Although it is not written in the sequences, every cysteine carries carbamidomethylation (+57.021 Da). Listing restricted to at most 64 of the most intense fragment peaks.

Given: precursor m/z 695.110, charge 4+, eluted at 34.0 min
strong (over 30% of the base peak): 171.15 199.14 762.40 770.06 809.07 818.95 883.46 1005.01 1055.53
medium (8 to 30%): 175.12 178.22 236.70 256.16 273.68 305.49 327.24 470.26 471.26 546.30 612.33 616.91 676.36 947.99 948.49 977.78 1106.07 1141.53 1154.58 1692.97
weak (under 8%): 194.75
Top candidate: VVGVDPTTNEEITAQNGRYGPYLKR
Est. probability: 99%
Modifications: none; Backbone bonds with an ion: 11 of 24; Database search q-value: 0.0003; Protein: DNA topoisomerase 1 (topA, A0R5D9); Observed mass: 2776.411 Da
Annotation: 171.15 = a2, 175.12 = y1, 199.14 = b2, 256.16 = b3, 470.26 = b5, 546.30 = y14^3, 612.33 = y10^2, 676.36 = y11^2, 762.40 = y13^2, 770.06 = y20^3, 818.95 = y14^2, 947.99 = y16^2, 948.49 = y16^2 isotope, 1005.01 = y17^2, 1055.53 = y18^2, 1141.53 = b11, 1154.58 = y20^2

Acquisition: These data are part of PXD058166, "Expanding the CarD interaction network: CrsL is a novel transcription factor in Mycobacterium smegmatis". The biological source of the sample is Mycolicibacterium smegmatis. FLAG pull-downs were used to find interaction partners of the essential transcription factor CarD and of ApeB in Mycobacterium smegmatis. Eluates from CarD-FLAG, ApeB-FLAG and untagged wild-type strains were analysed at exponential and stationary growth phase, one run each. Proteins were proteolysed with trypsin. Fragmentation by HCD; spectra measured on Orbitrap Fusion Lumos.